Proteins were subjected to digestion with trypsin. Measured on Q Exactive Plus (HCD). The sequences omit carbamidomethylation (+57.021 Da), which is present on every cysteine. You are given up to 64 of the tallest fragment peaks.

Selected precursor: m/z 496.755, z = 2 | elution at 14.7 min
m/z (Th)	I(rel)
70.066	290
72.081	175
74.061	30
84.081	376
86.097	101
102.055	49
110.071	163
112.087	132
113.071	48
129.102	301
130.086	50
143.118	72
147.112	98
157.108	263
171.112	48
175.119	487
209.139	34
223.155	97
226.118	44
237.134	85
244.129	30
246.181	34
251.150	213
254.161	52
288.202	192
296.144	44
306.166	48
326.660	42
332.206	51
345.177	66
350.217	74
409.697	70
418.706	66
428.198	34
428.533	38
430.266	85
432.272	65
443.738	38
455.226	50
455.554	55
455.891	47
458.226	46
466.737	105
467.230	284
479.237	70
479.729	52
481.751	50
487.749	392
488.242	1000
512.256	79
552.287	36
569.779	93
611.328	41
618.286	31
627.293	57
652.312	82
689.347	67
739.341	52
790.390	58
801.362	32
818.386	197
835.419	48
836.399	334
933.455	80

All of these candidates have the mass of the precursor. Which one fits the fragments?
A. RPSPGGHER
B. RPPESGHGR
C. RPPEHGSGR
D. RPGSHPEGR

Best fit: A
Per candidate, the matched b and y ions number 12 for A, 7 for B, 7 for C and 7 for D.

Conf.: almost certain
Fragment annotation: 488.242 = precursor-NH3^2+, 175.119 = y1, 487.749 = precursor-H2O^2+, 836.399 = y8, 70.066 = immonium P, 157.108 = y1-H2O, 818.386 = b8, 110.071 = immonium H, 112.087 = immonium R-NH3, 237.134 = b2-NH3, 652.312 = y6, 409.697 = b8^2+, 689.347 = b7, 345.177 = b7^2+, 418.706 = y8^2+, 790.390 = a8, 739.341 = y7, 254.161 = b2, 102.055 = immonium E, 326.660 = y6^2+, 552.287 = b6, 801.362 = b8-NH3